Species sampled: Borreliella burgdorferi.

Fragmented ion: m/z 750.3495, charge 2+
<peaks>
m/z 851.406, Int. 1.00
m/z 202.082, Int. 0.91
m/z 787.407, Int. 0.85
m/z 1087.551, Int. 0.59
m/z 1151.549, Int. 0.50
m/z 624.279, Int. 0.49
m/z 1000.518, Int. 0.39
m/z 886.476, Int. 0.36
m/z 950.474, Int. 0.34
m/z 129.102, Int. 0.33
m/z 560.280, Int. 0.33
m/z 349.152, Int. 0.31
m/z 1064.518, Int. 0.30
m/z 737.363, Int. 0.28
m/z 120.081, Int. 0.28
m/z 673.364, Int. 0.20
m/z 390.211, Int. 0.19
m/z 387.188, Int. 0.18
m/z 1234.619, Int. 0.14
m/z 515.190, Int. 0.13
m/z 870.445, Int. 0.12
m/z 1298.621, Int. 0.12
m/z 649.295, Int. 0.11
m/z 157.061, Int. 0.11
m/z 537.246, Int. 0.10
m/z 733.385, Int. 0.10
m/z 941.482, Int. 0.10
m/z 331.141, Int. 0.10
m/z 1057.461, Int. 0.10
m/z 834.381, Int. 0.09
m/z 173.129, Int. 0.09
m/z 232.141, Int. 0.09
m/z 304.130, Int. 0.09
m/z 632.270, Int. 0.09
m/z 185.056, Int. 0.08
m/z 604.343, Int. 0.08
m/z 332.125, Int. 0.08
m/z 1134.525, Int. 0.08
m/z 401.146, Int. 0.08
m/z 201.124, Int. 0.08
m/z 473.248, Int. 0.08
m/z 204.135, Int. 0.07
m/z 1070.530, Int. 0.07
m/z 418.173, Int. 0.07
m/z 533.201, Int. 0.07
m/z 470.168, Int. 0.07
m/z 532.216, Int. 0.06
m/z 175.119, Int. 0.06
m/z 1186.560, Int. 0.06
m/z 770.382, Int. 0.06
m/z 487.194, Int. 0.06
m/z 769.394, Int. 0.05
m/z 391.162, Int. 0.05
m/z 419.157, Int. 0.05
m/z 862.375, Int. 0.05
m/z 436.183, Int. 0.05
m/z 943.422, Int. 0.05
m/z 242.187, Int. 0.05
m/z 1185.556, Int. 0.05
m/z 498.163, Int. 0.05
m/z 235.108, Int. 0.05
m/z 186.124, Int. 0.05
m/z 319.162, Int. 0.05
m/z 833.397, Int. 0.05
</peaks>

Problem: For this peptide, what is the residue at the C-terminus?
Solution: Arginine, written R.

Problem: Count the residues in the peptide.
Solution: Its length is 14 residues.

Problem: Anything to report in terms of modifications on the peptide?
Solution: Yes, report oxidation on M10.

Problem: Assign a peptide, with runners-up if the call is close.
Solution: SNFSNVNLSM(+15.99)GTGR (almost certain)

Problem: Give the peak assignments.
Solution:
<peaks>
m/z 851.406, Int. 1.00 y8
m/z 202.082, Int. 0.91 b2
m/z 787.407, Int. 0.85 y8-CH4SO
m/z 1087.551, Int. 0.59 y11-CH4SO
m/z 1151.549, Int. 0.50 y11
m/z 624.279, Int. 0.49 y6
m/z 1000.518, Int. 0.39 y10-CH4SO
m/z 886.476, Int. 0.36 y9-CH4SO
m/z 950.474, Int. 0.34 y9
m/z 129.102, Int. 0.33 ?
m/z 560.280, Int. 0.33 y6-CH4SO
m/z 349.152, Int. 0.31 b3
m/z 1064.518, Int. 0.30 y10
m/z 737.363, Int. 0.28 y7
m/z 120.081, Int. 0.28 imm. F
m/z 673.364, Int. 0.20 y7-CH4SO
m/z 390.211, Int. 0.19 y4
m/z 387.188, Int. 0.18 ?
m/z 1234.619, Int. 0.14 y12-CH4SO
m/z 515.190, Int. 0.13 ?
m/z 870.445, Int. 0.12 ?
m/z 1298.621, Int. 0.12 y12
m/z 649.295, Int. 0.11 b6
m/z 157.061, Int. 0.11 ?
m/z 537.246, Int. 0.10 y5
m/z 733.385, Int. 0.10 ?
m/z 941.482, Int. 0.10 ?
m/z 331.141, Int. 0.10 b3-H2O
m/z 1057.461, Int. 0.10 ?
m/z 834.381, Int. 0.09 y8-NH3
m/z 173.129, Int. 0.09 int(LS-CO)
m/z 232.141, Int. 0.09 y2
m/z 304.130, Int. 0.09 ?
m/z 632.270, Int. 0.09 b6-NH3
m/z 185.056, Int. 0.08 b2-NH3
m/z 604.343, Int. 0.08 ?
m/z 332.125, Int. 0.08 b3-NH3
m/z 1134.525, Int. 0.08 y11-NH3
m/z 401.146, Int. 0.08 ?
m/z 201.124, Int. 0.08 int(LS)
m/z 473.248, Int. 0.08 y5-CH4SO
m/z 204.135, Int. 0.07 ?
m/z 1070.530, Int. 0.07 ?
m/z 418.173, Int. 0.07 b4-H2O
m/z 533.201, Int. 0.07 b5-NH3
m/z 470.168, Int. 0.07 ?
m/z 532.216, Int. 0.06 b5-H2O
m/z 175.119, Int. 0.06 y1
m/z 1186.560, Int. 0.06 ?
m/z 770.382, Int. 0.06 ?
m/z 487.194, Int. 0.06 ?
m/z 769.394, Int. 0.05 ?
m/z 391.162, Int. 0.05 ?
m/z 419.157, Int. 0.05 b4-NH3
m/z 862.375, Int. 0.05 ?
m/z 436.183, Int. 0.05 b4
m/z 943.422, Int. 0.05 ?
m/z 242.187, Int. 0.05 ?
m/z 1185.556, Int. 0.05 ?
m/z 498.163, Int. 0.05 ?
m/z 235.108, Int. 0.05 int(FS)
m/z 186.124, Int. 0.05 ?
m/z 319.162, Int. 0.05 ?
m/z 833.397, Int. 0.05 y8-H2O
</peaks>

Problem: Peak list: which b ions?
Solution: b2, b3, b4 and b6.

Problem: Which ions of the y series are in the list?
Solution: y1, y2, y4, y5, y6, y7, y8, y9, y10, y11 and y12.

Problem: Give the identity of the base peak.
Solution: The identity of the m/z 851.406 peak is y8: the last 8 residues (NLSMGTGR), charge 1+.

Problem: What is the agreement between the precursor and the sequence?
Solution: m/z calculated: 750.3490. Resulting error: +0.7 ppm.